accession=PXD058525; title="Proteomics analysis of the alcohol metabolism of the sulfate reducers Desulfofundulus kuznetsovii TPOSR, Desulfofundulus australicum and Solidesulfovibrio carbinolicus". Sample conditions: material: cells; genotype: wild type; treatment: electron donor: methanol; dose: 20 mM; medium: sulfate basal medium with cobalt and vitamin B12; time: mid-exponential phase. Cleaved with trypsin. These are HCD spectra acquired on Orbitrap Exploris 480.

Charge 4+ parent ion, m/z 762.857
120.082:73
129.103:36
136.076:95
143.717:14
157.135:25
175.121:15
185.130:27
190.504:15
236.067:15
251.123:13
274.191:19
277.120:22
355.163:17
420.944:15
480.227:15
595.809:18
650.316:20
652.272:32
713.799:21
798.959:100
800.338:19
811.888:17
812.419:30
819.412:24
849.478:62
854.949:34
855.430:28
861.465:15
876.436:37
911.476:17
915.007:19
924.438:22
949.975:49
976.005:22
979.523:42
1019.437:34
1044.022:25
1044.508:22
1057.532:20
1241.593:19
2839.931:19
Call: DHAGVGDFYGMFEAQEIFDRIPYADGK, probability 90%
Modifications: none | Share of listed intensity explained: 37% | Bond coverage: 8 of 26 | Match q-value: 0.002 | Neutral mass: 3047.399 Da | Residues whose order the peaks leave open: D1-V5, G6-D7, F8-Y9, A14-I21, P22-K27
Marked peaks: imm. F (120.082), y1-H2O (129.103), imm. Y (136.076), b5 (480.227), y6 (650.316), b7 (652.272), b13²⁺ (713.799), y15²⁺ (876.436), y16²⁺ (949.975), b10 (1019.437), y18²⁺ (1044.022)